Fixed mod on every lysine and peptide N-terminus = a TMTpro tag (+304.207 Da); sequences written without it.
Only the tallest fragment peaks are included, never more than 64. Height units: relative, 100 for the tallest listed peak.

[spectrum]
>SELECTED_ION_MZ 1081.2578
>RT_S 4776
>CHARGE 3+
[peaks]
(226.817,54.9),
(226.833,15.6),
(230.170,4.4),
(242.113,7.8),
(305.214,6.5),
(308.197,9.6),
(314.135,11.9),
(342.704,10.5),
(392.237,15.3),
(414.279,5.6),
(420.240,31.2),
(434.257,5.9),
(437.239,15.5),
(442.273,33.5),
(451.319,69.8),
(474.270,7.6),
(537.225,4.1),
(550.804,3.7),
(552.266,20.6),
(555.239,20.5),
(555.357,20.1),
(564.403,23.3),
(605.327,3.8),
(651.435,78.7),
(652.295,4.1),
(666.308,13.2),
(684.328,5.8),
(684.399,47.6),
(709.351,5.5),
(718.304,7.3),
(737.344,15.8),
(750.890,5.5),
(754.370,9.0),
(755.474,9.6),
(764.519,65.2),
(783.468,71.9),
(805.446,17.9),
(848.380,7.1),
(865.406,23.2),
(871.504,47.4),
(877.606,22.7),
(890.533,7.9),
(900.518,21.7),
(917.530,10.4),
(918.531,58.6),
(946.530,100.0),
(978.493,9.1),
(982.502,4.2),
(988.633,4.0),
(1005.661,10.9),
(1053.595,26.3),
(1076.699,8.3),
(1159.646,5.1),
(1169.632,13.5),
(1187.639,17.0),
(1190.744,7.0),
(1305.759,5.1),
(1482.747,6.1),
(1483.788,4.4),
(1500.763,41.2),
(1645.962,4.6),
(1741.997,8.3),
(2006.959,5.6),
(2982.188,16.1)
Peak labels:
int PGS 242.113
cleaved tag 305.214
int PPL 308.197
int PTD 314.135
b3²⁺ 342.704
b4²⁺ 392.237
a1 414.279
int PPLE 437.239
b1 442.273
y1 451.319
b7²⁺ 550.804
int PPLED 552.266
int PGSPTD 555.239
b2 555.357
y2 564.403
y3 651.435
int PPLEDN 666.308
b3 684.399
b11²⁺ 750.890
a4 755.474
y4 764.519
b4 783.468
y13²⁺ 871.504
y5 877.606
a5 918.531
b5 946.530
y6-NH3 988.633
y6 1005.661
y7 1076.699
a8 1159.646
b8-H2O 1169.632
b8 1187.639
y8 1190.744
y9 1305.759
b11-H2O 1482.747
b11 1500.763
y13 1741.997
Putative peptide: HIEVYPGSPTDPPLEDNAQILSIK
Estimated confidence: almost certain, 99%
Molecular formula: C134[13C]14H235N31[15N]4O45; Monoisotopic mass: 3240.7527 Da; Precursor mass error: -0.4 ppm; Share of listed intensity explained: 73%; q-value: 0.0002; Protein: ABC-type organic solvent transporter, solute-binding periplasmic protein (Bd3120, Q6MIN3); Neutral mass: 3240.752 Da; Order taken from the database: P6-G7, P9-D11, P12-E15

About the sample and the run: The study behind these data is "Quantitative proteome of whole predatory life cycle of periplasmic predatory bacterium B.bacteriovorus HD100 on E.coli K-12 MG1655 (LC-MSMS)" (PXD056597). The sample analysed here came from Bdellovibrio bacteriovorus HD100. Sample details: strain: HD100 and K-12 MG1655; material: cell pellet; genotype: wild type; medium: Ca/HEPES buffer. The protein sample was treated with trypsin for digestion. Data acquired on Orbitrap Fusion Lumos.